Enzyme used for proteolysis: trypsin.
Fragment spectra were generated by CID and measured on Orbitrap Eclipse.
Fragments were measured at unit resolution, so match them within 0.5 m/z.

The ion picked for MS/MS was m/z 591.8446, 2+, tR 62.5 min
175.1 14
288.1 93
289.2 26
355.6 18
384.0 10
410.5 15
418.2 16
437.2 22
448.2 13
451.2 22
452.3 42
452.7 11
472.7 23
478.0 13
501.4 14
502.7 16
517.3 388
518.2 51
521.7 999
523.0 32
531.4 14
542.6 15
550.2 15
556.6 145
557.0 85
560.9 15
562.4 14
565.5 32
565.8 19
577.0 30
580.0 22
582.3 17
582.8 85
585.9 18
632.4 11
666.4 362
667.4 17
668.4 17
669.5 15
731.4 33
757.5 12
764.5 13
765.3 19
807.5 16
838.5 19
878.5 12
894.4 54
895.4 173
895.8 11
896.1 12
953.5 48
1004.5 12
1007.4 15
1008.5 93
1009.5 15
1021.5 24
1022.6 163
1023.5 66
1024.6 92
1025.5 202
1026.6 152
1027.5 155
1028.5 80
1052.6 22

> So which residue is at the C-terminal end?
Arginine [R].

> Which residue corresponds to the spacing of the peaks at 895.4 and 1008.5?
The step is 113.1; leucine or isoleucine (L/I) has residue mass 113.1 and matches it.

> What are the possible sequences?
[+304.2071]-FVDTAGIR (almost certain)

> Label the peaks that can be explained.
517.3 is y5, 666.4 is b3, 895.4 is b6, 288.1 is y2, 1008.5 is b7, 582.8 is prec-H2O++, 518.2 is y5 13C, 452.3 is b1, 731.4 is y7, 667.4 is b3 13C, 1009.5 is b7 13C

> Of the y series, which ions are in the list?
y2, y5 and y7.

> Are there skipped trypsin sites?
There are none.

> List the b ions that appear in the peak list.
b1, b3, b6 and b7.

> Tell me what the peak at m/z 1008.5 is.
m/z 1008.5 is identified as b7, representing the first 7 residues (FVDTAGI), charge 1+.